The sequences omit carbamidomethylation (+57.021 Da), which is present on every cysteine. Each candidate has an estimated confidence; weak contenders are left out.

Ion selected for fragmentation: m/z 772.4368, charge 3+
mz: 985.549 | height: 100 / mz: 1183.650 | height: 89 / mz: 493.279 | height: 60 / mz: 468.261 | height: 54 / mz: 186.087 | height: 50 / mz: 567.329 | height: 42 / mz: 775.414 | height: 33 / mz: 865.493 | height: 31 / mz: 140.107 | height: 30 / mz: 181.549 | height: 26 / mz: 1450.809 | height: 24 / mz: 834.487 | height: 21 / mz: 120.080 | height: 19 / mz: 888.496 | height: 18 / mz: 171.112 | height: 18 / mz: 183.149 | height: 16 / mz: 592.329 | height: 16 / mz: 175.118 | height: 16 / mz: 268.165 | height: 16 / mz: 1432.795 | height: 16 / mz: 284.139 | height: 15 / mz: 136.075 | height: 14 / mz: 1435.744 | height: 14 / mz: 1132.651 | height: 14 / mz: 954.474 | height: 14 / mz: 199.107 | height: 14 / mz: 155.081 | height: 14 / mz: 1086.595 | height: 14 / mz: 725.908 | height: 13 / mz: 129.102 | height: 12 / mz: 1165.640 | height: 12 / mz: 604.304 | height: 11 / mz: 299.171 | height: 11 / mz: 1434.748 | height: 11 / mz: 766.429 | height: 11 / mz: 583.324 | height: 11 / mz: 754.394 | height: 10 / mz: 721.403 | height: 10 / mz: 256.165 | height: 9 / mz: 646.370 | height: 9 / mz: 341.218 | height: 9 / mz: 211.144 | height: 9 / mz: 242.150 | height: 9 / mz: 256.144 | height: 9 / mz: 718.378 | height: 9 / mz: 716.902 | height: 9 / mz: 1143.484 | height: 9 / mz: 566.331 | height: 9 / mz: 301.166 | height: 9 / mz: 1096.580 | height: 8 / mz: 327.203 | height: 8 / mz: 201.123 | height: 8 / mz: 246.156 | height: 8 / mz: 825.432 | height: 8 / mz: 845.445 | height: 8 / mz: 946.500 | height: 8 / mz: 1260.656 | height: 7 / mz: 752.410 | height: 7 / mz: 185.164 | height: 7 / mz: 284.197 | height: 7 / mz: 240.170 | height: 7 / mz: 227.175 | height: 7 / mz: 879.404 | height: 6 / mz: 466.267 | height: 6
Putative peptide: ANIPWK[Propionyl]VPGLPTPIENMILR, probability 0.90
Molecular formula: C108H175N27O27S
Matched intensity: 70%
Cleavages seen: 11 of 19
Organism: Homo sapiens
Residues whose order the peaks leave open: A1-N2, P4-K6, P8-L10, N16-L19
Matched peaks: {"985.55": "y8", "1183.65": "y10", "493.28": "y8(2+)", "468.26": "int PWK[Propionyl]", "186.09": "b2", "567.33": "int PWK[Propionyl]V", "775.41": "y6", "865.49": "b7", "1450.81": "y13", "888.50": "y7", "171.11": "int GL", "183.15": "int IP-CO", "592.33": "y10(2+)", "175.12": "y1", "268.17": "int PGL", "1432.80": "y13-H2O", "284.14": "int PW", "1132.65": "b10", "199.11": "int PT", "155.08": "int PG", "1086.60": "y9", "725.91": "y13(2+)", "1165.64": "y10-H2O", "299.17": "b3", "766.43": "b6", "583.32": "y10-H2O(2+)", "721.40": "int PWK[Propionyl]VPG", "646.37": "y5", "211.14": "int IP", "256.14": "int PW-CO", "716.90": "y13-H2O(2+)", "284.20": "int K[Propionyl]V", "227.18": "int IL", "466.27": "int PGLPT"}

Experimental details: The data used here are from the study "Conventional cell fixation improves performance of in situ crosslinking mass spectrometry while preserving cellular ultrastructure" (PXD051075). Organisms in this study: Escherichia coli and Homo sapiens. Conditions of this sample: strain: A549; material: cells; treatment: no fixation; dose: 1 mM labeling reagent; time: 30 min labeling; medium: Ham's F-12K with 10% FBS. Digestion of the proteins employed trypsin. For these measurements the instrument was Orbitrap Eclipse and fragmentation was done by HCD.